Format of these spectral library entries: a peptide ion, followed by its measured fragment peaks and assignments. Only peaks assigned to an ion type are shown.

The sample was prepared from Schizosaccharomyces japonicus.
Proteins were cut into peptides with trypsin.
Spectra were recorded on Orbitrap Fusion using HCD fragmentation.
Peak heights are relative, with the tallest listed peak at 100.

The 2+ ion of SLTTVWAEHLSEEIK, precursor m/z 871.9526
* (129.102, 7) y1-H2O
* (173.129, 18) a2
* (201.123, 14) b2
* (260.198, 15) y2
* (284.159, 11) b3-H2O
* (385.209, 39) b4-H2O
* (403.218, 11) b4
* (484.279, 37) b5-H2O
* (502.287, 8) b5
* (605.318, 26) y5
* (621.322, 16) y10(2+)
* (718.404, 14) y6
* (721.374, 12) y12(2+)
* (771.896, 26) y13(2+)
* (855.461, 44) y7
* (863.454, 38) p-NH3(2+)
* (984.505, 37) y8
* (1055.540, 55) y9
* (1241.625, 92) y10
* (1242.628, 100) y10 isotope
P(correct): 0.99

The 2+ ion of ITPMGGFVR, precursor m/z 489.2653
* (175.119, 3) y1
* (187.144, 18) a2
* (201.105, 15) internal-PM-CO
* (215.138, 9) b2
* (229.100, 9) internal-PM
* (382.199, 66) y7(2+)
* (478.277, 5) y4
* (535.298, 74) y5
* (666.338, 53) y6
* (763.391, 100) y7
P(correct): 0.99

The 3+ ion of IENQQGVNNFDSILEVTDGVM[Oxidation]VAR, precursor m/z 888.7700
* (175.119, 5) y1
* (243.134, 12) b2
* (246.156, 8) y2
* (345.225, 5) y3
* (357.176, 5) b3
* (457.241, 5) a4
* (485.237, 11) b4
* (491.189, 7) internal-NNFD
* (492.261, 16) y4
* (584.351, 12) y6-CH4SO
* (591.329, 7) y5
* (596.268, 4) b5-NH3
* (613.294, 19) b5
* (648.351, 44) y6
* (699.379, 14) y7-CH4SO
* (752.357, 19) b7-NH3
* (763.376, 53) y7
* (769.384, 23) b7
* (800.425, 25) y8-CH4SO
* (846.411, 7) y8-H2O
* (864.424, 100) y8
* (883.426, 10) b8
* (899.495, 14) y9-CH4SO
* (963.491, 54) y9
* (980.435, 5) b9-NH3
* (997.467, 9) b9
* (1028.535, 16) y10-CH4SO
* (1074.526, 6) y10-H2O
* (1092.533, 50) y10
* (1127.504, 4) b10-NH3
* (1141.617, 11) y11-CH4SO
* (1144.534, 5) b10
* (1205.616, 28) y11
* (1328.583, 12) b12-H2O
* (1346.581, 5) b12
P(correct): 0.99

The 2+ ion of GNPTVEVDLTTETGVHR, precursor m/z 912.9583
* (352.160, 40) b4-H2O
* (370.172, 24) b4
* (452.222, 22) b5-NH3
* (698.354, 27) y6
* (799.408, 39) y7
* (827.423, 70) y15(2+)
* (900.454, 87) y8
* (904.431, 65) p-NH3(2+)
* (1013.542, 58) y9
* (1128.562, 100) y10
* (1227.638, 44) y11
* (1228.644, 53) y11 isotope
* (1356.663, 58) y12
* (1357.675, 81) b13
P(correct): 0.99